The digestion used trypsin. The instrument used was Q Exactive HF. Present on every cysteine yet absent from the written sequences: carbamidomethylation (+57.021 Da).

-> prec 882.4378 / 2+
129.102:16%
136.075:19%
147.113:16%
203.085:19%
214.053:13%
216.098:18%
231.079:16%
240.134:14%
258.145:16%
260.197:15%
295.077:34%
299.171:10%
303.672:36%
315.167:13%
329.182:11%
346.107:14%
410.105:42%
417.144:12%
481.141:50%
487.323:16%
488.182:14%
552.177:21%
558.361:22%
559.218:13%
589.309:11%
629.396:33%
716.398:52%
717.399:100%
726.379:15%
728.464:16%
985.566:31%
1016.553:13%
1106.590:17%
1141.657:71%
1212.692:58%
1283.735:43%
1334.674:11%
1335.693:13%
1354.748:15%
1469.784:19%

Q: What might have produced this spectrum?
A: M[+15.9949]M[+15.9949]DAAAGVEQVAANIIK [confident, 99%]

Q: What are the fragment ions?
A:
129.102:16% y1-H2O
136.075:19% ?
147.113:16% y1
203.085:19% ?
214.053:13% ?
216.098:18% ?
231.079:16% b2-CH4SO
240.134:14% ?
258.145:16% ?
260.197:15% y2
295.077:34% b2
299.171:10% internal QVA
303.672:36% ?
315.167:13% ?
329.182:11% ?
346.107:14% b3-CH4SO
410.105:42% b3
417.144:12% b4-CH4SO
481.141:50% b4
487.323:16% y4
488.182:14% b5-CH4SO
552.177:21% b5
558.361:22% y5
559.218:13% b6-CH4SO
589.309:11% ?
629.396:33% y6
716.398:52% ?
717.399:100% ?
726.379:15% ?
728.464:16% y7
985.566:31% y9
1016.553:13% ?
1106.590:17% ?
1141.657:71% y11
1212.692:58% y12
1283.735:43% y13
1334.674:11% ?
1335.693:13% ?
1354.748:15% ?
1469.784:19% y15

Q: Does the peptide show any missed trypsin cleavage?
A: Missed cleavages: none.

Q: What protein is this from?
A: PTS system mannose-specific EIIAB component (IGS65_009095, A0AAX1K2V9), residues 108 to 124.

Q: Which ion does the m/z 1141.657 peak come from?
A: Ion: y11. m/z: 1141.657. Corresponds to the last 11 residues (GVEQVAANIIK), charge 1+.

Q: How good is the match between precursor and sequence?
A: Referenced to the computed m/z of 882.4370, the error is +1.0 ppm.